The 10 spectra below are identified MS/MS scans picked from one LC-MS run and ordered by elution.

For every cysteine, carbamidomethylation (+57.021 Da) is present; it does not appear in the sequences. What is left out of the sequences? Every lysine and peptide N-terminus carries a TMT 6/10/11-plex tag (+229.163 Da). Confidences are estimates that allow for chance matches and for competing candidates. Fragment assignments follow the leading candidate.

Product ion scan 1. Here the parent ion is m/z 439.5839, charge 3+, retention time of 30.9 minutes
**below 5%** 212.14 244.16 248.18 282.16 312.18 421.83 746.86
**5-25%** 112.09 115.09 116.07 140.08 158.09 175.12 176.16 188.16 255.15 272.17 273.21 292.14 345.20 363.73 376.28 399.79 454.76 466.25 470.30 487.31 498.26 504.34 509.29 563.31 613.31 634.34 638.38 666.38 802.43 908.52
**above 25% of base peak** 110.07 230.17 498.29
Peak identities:
ion	m/z
y1	175.12
y2	272.17
y4	466.25
y5	563.31
y5++	282.16
y6	634.34
y8	802.43
b7	908.52
b7++	454.76
y1-NH3	158.09
y2-NH3	255.15
b2-NH3	498.29
b4-NH3	666.38
internal PGH	292.14
imm. H	110.07
imm. R-NH3	112.09
whole tag	230.17
What it could be:
1) ERPAAPGHPR | 0.99
Elemental formula: C54[13C]4H94N19[15N]O15; Order not shown by the fragments: E1-R2, P3-A4

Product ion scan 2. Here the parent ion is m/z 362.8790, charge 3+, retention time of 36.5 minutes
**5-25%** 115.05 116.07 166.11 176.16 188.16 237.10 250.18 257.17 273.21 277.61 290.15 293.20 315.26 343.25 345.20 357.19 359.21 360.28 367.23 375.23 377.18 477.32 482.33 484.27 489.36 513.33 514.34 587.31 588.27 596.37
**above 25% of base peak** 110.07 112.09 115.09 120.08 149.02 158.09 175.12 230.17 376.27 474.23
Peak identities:
ion	m/z
y1	175.12
y2	290.15
y3	377.18
y4	474.23
y5	588.27
b1	343.25
b2++	250.18
y1-NH3	158.09
b2-NH3	482.33
b3-NH3	596.37
a1	315.26
imm. R-NH3	112.09
whole tag	230.17
What it could be:
1) LRNPSDR | 0.99
Elemental formula: C42[13C]4H80N15[15N]O14; Order not shown by the fragments: none

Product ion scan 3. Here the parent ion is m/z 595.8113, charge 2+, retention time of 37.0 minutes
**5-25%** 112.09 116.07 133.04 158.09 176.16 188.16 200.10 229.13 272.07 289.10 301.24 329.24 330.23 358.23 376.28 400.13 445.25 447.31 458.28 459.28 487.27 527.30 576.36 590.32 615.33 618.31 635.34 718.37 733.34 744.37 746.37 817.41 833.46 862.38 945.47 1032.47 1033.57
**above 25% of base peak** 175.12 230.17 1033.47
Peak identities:
ion	m/z
y1	175.12
y4	445.25
y6	733.34
y7	862.38
b1	329.24
b2	458.28
b3	618.31
b4	746.37
b5	817.41
b6	945.47
y1-NH3	158.09
y2-NH3	229.13
a1	301.24
a3	590.32
a4	718.37
imm. R-NH3	112.09
imm. C(cam)	133.04
whole tag	230.17
What it could be:
1) VECQAQAR | 0.99
Elemental formula: C45[13C]4H84N15[15N]O16S; Order not shown by the fragments: none

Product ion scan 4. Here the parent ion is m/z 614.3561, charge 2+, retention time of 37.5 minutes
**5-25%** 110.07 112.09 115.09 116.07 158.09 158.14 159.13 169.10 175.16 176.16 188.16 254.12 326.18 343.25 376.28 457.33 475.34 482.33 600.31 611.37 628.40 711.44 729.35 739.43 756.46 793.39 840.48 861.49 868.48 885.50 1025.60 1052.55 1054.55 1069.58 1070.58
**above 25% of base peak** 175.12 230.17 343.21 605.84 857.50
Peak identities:
ion	m/z
y1	175.12
y3	343.21
y5	600.31
y6	729.35
b1	343.25
b3	628.40
b4	756.46
b5	885.50
y1-NH3	158.09
y3-NH3	326.18
b2-NH3	482.33
b3-NH3	611.37
b4-NH3	739.43
a5	857.50
p-NH3++	605.84
internal PA	169.10
imm. R-NH3	112.09
whole tag	230.17
What it could be:
1) IREQEPAR | 0.99
Elemental formula: C49[13C]4H91N16[15N]O16; Order not shown by the fragments: P6-A7

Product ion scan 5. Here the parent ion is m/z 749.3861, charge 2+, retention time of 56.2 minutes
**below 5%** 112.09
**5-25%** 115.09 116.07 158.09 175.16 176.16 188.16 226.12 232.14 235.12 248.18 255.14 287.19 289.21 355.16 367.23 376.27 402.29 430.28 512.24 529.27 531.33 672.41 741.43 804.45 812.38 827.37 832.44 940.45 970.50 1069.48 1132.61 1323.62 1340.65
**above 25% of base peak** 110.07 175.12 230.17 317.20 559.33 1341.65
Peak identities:
ion	m/z
y1	175.12
y4	529.27
b1	317.20
b2	430.28
b3	559.33
b4	672.41
b5	832.44
y1-NH3	158.09
y4-NH3	512.24
a1	289.21
a2	402.29
a3	531.33
a5	804.45
internal PQ	226.12
internal HP	235.12
internal PQE	355.16
imm. H	110.07
imm. R-NH3	112.09
whole tag	230.17
What it could be:
1) SLEICHPQER | 0.99
Elemental formula: C60[13C]4H105N18[15N]O20S; Order not shown by the fragments: P7-E9

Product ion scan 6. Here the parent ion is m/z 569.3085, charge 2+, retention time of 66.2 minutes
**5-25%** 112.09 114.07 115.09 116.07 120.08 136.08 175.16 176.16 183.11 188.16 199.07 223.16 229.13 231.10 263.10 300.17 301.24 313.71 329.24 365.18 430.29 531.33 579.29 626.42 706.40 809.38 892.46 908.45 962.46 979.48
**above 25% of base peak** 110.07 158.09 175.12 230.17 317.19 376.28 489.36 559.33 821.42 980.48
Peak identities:
ion	m/z
y1	175.12
y3	317.19
y5	579.29
y7	809.38
b1	329.24
b2	430.29
b3	559.33
b4	706.40
b5	821.42
b6	892.46
y1-NH3	158.09
y2-NH3	229.13
y3-NH3	300.17
a1	301.24
a3	531.33
internal TE	231.10
internal FD	263.10
imm. R-NH3	112.09
imm. F	120.08
whole tag	230.17
What it could be:
1) VTEFDAAR | 0.99
Elemental formula: C47[13C]4H81N12[15N]O16; Order not shown by the fragments: none

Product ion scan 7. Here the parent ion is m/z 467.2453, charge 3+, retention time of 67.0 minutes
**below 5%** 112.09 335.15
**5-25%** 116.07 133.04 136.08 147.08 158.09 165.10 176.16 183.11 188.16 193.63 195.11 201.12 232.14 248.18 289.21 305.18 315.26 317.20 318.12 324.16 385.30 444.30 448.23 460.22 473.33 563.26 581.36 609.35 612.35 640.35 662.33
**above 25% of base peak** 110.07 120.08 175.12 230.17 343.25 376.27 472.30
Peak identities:
ion	m/z
y1	175.12
y2	335.15
y3	448.23
y4	563.26
y5	662.33
b1	343.25
b2	472.30
b3	609.35
b3++	305.18
y1-NH3	158.09
y2-NH3	318.12
a1	315.26
a2	444.30
a3	581.36
imm. H	110.07
imm. R-NH3	112.09
imm. C(cam)	133.04
whole tag	230.17
What it could be:
1) LEHEVDLCR | 0.99
Elemental formula: C56[13C]4H99N16[15N]O19S; Order not shown by the fragments: none

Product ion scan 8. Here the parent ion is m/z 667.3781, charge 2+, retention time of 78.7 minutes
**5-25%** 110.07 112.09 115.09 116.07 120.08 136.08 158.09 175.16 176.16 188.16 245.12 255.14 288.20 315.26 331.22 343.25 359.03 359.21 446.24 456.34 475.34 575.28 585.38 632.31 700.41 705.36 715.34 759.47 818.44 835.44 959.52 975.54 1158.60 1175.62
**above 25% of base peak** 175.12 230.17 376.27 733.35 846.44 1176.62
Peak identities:
ion	m/z
y1	175.12
y7	759.47
y9	975.54
b1	359.21
b2	446.24
b3	575.28
b4	632.31
b5	733.35
b6	846.44
b7	959.52
y1-NH3	158.09
y2-NH3	245.12
b5-H2O	715.34
a1	331.22
a5	705.36
a6	818.44
imm. R-NH3	112.09
whole tag	230.17
What it could be:
1) ESEGTLLLSR | 0.99
Elemental formula: C54[13C]4H101N14[15N]O20; Order not shown by the fragments: L8-S9

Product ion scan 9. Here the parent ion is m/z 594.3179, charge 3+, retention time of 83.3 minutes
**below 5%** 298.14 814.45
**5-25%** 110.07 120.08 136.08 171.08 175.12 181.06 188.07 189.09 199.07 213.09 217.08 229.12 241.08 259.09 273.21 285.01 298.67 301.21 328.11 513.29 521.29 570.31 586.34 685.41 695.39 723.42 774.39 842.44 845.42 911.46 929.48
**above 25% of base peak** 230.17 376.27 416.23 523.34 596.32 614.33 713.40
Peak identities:
ion	m/z
y1	376.27
y2	523.34
y4	723.42
b1	301.21
b2	416.23
b3	513.29
b4	614.33
b5	713.40
b6	842.44
b7	929.48
b4-H2O	596.32
b5-H2O	695.39
b7-H2O	911.46
a1	273.21
a4	586.34
a5	685.41
a6	814.45
internal ES-CO	189.09
internal ES-H2O	199.07
internal DP	213.09
internal ES	217.08
internal VE	229.12
internal EE-H2O	241.08
internal EE	259.09
imm. F	120.08
whole tag	230.17
What it could be:
1) ADPTVESEEAFK | 0.99
Elemental formula: C73[13C]8H127N15[15N]2O27; Order not shown by the fragments: E9-A10

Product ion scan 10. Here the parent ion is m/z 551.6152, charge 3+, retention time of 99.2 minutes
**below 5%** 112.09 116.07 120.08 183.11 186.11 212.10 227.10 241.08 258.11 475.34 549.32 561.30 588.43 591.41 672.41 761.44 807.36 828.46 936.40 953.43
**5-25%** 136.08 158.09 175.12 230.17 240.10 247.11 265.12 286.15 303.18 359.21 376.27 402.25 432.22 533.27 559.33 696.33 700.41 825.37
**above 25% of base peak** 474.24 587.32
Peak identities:
ion	m/z
y1	175.12
y2	303.18
y3	432.22
y4	533.27
y5	696.33
y6	825.37
y7	953.43
b1	359.21
b2	474.24
b3	587.32
b4	700.41
b5	828.46
y1-NH3	158.09
y2-NH3	286.15
y6-H2O	807.36
y7-NH3	936.40
a3	559.33
a4	672.41
internal QE-H2O	240.10
internal YT-H2O	247.11
internal QE	258.11
internal YT	265.12
imm. R-NH3	112.09
imm. Y	136.08
whole tag	230.17
What it could be:
1) EDLLQEYTEQR | 0.99
Elemental formula: C68[13C]4H114N17[15N]O26; Order not shown by the fragments: none

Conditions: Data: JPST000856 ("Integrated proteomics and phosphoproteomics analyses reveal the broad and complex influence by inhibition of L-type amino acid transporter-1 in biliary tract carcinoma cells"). The biological material was derived from Homo sapiens. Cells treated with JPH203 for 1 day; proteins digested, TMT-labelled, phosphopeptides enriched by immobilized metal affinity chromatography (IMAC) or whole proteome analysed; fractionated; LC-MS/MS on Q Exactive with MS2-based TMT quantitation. Conditions of this sample: strain: KKU-213; material: biliary tract cancer cells; extract: whole proteome. Enzymatic digestion was performed using trypsin. Spectra were acquired on Q Exactive.